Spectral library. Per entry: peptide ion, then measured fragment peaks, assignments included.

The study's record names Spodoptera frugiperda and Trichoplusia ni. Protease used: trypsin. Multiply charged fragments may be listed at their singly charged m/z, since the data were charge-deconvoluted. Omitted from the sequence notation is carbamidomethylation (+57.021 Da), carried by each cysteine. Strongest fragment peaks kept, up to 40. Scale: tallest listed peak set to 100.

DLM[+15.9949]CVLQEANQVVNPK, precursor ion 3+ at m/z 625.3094
m/z 129.102 intensité 10 [y1-H2O]
m/z 130.087 intensité 7 [y1-NH3]
m/z 147.112 intensité 11 [y1]
m/z 186.087 intensité 8 [internal AN]
m/z 201.123 intensité 45 [a2]
m/z 229.118 intensité 7 [b2]
m/z 232.111 intensité 9
m/z 241.083 intensité 12
m/z 242.149 intensité 9 [internal LQ]
m/z 243.109 intensité 12 [internal NQ]
m/z 244.166 intensité 76 [y2]
m/z 258.109 intensité 19 [internal QE]
m/z 308.073 intensité 7 [internal M[+15.9949]C]
m/z 313.187 intensité 9 [internal VVN]
m/z 333.702 intensité 9
m/z 342.180 intensité 10
m/z 358.208 intensité 58 [y3]
m/z 376.154 intensité 26 [b3]
m/z 407.142 intensité 19 [internal M[+15.9949]CV]
m/z 445.176 intensité 23
m/z 457.276 intensité 58 [y4]
m/z 520.231 intensité 8
m/z 536.179 intensité 15 [b4]
m/z 544.242 intensité 55
m/z 554.230 intensité 8
m/z 556.346 intensité 59 [y5]
m/z 566.096 intensité 7
m/z 607.257 intensité 11 [a5]
m/z 635.249 intensité 69 [b5]
m/z 667.384 intensité 10 [y6-NH3]
m/z 684.403 intensité 33 [y6]
m/z 748.339 intensité 53 [b6]
m/z 798.450 intensité 100 [y7]
m/z 852.454 intensité 9 [y8-NH3]
m/z 853.458 intensité 10 [y8-NH3 isotope]
m/z 869.491 intensité 39 [y8]
m/z 981.505 intensité 8 [y9-NH3]
m/z 982.518 intensité 8
m/z 998.525 intensité 50 [y9]
m/z 1109.564 intensité 10 [y10-NH3]
Confidence: firm

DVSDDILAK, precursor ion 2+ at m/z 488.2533
m/z 127.087 intensité 4
m/z 129.103 intensité 3 [y1-H2O]
m/z 130.087 intensité 1 [y1-NH3]
m/z 142.087 intensité 4
m/z 147.113 intensité 5 [y1]
m/z 169.097 intensité 4
m/z 170.081 intensité 2
m/z 175.120 intensité 2
m/z 187.108 intensité 100 [a2]
m/z 201.123 intensité 2 [y2-NH3]
m/z 203.066 intensité 1 [internal SD]
m/z 215.103 intensité 12 [b2]
m/z 218.150 intensité 10 [y2]
m/z 229.119 intensité 1 [internal DI]
m/z 271.177 intensité 2
m/z 307.104 intensité 1
m/z 318.093 intensité 15 [internal SDD]
m/z 331.234 intensité 12 [y3]
m/z 342.202 intensité 1 [internal DIL]
m/z 344.146 intensité 2 [internal DDI]
m/z 385.172 intensité 1
m/z 400.987 intensité 3
m/z 403.183 intensité 8
m/z 413.167 intensité 1
m/z 418.996 intensité 3
m/z 419.203 intensité 2
m/z 431.178 intensité 15 [internal SDDI]
m/z 444.318 intensité 5 [y4]
m/z 459.236 intensité 2
m/z 502.213 intensité 3
m/z 516.266 intensité 3
m/z 526.251 intensité 2
m/z 544.262 intensité 6
m/z 559.346 intensité 8 [y5]
m/z 587.305 intensité 1
m/z 615.299 intensité 3
m/z 674.373 intensité 7 [y6]
m/z 743.386 intensité 1
m/z 761.405 intensité 77 [y7]
m/z 935.476 intensité 8
Confidence: firm

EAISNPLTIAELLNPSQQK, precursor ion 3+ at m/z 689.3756
m/z 147.113 intensité 5 [y1]
m/z 147.388 intensité 7
m/z 159.092 intensité 6
m/z 178.210 intensité 9
m/z 201.087 intensité 26 [b2]
m/z 258.145 intensité 5 [y2-NH3]
m/z 268.166 intensité 6
m/z 296.160 intensité 7 [b3-H2O]
m/z 314.173 intensité 14 [b3]
m/z 383.196 intensité 7 [b4-H2O]
m/z 386.205 intensité 6 [y3-NH3]
m/z 413.719 intensité 6
m/z 441.208 intensité 5 [internal PSQQ]
m/z 490.267 intensité 7 [y4]
m/z 497.233 intensité 9 [b5-H2O]
m/z 506.266 intensité 6
m/z 569.313 intensité 6 [y5-H2O]
m/z 570.297 intensité 8 [y5-NH3]
m/z 587.318 intensité 100 [y5]
m/z 601.370 intensité 5
m/z 625.361 intensité 6
m/z 642.828 intensité 6
m/z 643.316 intensité 8
m/z 701.356 intensité 66 [y6]
m/z 730.415 intensité 7
m/z 773.414 intensité 5
m/z 791.406 intensité 6
m/z 808.420 intensité 8 [b8-H2O]
m/z 814.442 intensité 31 [y7]
m/z 826.416 intensité 5 [b8]
m/z 916.484 intensité 9
m/z 927.529 intensité 6 [y8]
m/z 928.522 intensité 9
m/z 963.584 intensité 5
m/z 1036.521 intensité 17
m/z 1056.558 intensité 23 [y9]
m/z 1057.580 intensité 7
m/z 1127.601 intensité 22 [y10]
m/z 1139.596 intensité 7 [b11]
m/z 1246.630 intensité 5
Confidence: firm